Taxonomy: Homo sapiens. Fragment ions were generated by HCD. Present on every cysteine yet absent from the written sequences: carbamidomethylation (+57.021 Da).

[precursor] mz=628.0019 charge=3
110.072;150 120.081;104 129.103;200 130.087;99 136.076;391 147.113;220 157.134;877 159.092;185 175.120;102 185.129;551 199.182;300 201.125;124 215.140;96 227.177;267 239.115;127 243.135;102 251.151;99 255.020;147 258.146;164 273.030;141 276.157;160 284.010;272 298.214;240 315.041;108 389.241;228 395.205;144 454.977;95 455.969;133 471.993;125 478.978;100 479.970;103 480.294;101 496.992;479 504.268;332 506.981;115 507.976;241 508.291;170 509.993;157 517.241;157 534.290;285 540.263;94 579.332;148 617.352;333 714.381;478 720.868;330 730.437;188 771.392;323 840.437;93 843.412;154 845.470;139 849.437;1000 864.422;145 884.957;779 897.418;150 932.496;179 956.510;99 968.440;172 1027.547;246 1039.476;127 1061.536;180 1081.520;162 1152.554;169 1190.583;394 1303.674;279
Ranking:
1. LAGVTHLEESDIIDLEK (99%)
Formula: C82H136N20O30; Precursor error: +5.7 ppm; Explained intensity: 60%; Protein: Ubiquitin carboxyl-terminal hydrolase 32 (USP32, Q8NFA0); Residues the ladder does not order: G3-V4
What each peak is: 849.437 (y15^2), 157.134 (a2), 884.957 (y16^2), 185.129 (b2), 1190.583 (y10), 617.352 (y5), 504.268 (y4), 720.868 (y12^2), 771.392 (y13^2), 199.182 (internal-II-CO), 1303.674 (y11), 227.177 (internal-II), 389.241 (y3), 147.113 (y1), 129.103 (y1-H2O), 730.437 (y6), 1061.536 (y9), 932.496 (y8), 1152.554 (b11), 258.146 (y2-H2O), 276.157 (y2), 110.072 (imm(H)), 579.332 (b6), 395.205 (internal-GVTH), 845.470 (y7), 239.115 (internal-TH), 201.125 (internal-VT), 243.135 (internal-LE), 251.151 (internal-HL), 130.087 (y1-NH3), 215.140 (internal-LE-CO), 840.437 (y15-H2O^2)